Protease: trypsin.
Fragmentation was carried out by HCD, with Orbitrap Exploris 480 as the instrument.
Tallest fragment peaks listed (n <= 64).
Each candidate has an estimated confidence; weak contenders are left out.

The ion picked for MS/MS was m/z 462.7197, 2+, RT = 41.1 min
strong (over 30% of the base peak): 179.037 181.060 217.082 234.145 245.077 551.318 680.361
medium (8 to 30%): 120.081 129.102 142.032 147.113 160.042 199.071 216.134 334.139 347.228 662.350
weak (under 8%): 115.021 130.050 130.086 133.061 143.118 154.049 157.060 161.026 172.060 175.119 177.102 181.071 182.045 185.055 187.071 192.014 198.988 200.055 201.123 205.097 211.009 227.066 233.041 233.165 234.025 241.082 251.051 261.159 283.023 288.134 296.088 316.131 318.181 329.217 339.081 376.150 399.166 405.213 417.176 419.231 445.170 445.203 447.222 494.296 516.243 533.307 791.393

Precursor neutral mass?
By the relation M = (m/z − 1.00728) × 2, M is 923.425 Da.

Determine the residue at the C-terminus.
The residue is lysine (K).

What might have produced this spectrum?
DEEGFLSK
Chance of being right: 0.99

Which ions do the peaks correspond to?
217.082 a2; 234.145 y2; 680.361 y6; 551.318 y5; 245.077 b2; 120.081 imm F; 347.228 y3; 147.113 y1; 334.139 internal EGF; 662.350 y6-H2O; 129.102 y1-H2O; 216.134 y2-H2O; 130.086 y1-NH3; 494.296 y4; 205.097 internal GF; 187.071 internal EG; 177.102 internal GF-CO; 201.123 internal LS; 316.131 internal EGF-H2O; 318.181 internal GFL; 233.165 internal FL-CO; 405.213 internal GFLS; 329.217 y3-H2O; 791.393 y7-H2O; 227.066 b2-H2O; 533.307 y5-H2O; 447.222 internal EGFL; 261.159 internal FL